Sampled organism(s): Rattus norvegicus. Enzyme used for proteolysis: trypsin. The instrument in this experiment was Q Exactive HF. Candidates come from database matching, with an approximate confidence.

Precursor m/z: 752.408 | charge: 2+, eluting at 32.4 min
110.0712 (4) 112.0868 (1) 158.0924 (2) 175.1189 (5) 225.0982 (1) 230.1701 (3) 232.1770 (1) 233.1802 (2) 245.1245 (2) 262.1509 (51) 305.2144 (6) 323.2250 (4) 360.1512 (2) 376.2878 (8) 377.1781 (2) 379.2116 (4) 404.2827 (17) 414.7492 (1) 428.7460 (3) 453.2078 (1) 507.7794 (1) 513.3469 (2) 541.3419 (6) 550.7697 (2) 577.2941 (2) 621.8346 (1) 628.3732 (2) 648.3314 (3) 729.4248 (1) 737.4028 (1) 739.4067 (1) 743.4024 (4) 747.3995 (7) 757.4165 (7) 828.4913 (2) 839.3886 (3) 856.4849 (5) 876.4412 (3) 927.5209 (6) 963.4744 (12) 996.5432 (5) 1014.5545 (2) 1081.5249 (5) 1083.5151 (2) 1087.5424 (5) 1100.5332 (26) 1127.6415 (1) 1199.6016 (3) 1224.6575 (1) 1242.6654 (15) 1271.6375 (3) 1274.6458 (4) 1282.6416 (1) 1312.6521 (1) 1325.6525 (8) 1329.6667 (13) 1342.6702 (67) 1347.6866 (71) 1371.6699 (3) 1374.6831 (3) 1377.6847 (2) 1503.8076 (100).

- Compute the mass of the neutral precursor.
  1502.801 Da, i.e. (m/z − 1.00728) × 2.

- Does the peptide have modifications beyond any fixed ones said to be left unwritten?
  Yes, it is modified: a TMTpro tag on the N-terminus.

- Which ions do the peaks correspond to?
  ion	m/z
y_1 +R	175.12
y_2 +S	262.15
y_3 +D	377.18
y_5 +SL	577.29
y_6 +A	648.33
y_7 +V	747.40
y_8 +E	876.44
y_9 +S	963.47
y_10 +H	1100.53
y_10(2+)	550.77
b_1 +(tmtpro)-V	404.28
b_2 +H	541.34
b_3 +S	628.37
b_4 +E	757.42
b_5 +V	856.48
b_5(2+)	428.75
b_6 +A	927.52
b_7 +S	1014.55
b_7(2+)	507.78
b_8 +L	1127.64
b_9 +D	1242.67
b_9(2+)	621.83
y_1-17	158.09
y_2-17	245.12
y_3-17	360.15
y_10-17	1083.52
b_4-18	739.41
b_7-18	996.54
b_9-18	1224.66
a_1	376.29
a_2	513.35
a_4	729.42
a_5	828.49
parent-18(2+)	743.40
parent	1503.81
int HSEV	453.21
imm H	110.07
imm R-17	112.09
intact tag	305.21

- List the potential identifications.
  {"(tmtpro)-VHSEVASLDSR": "99%"}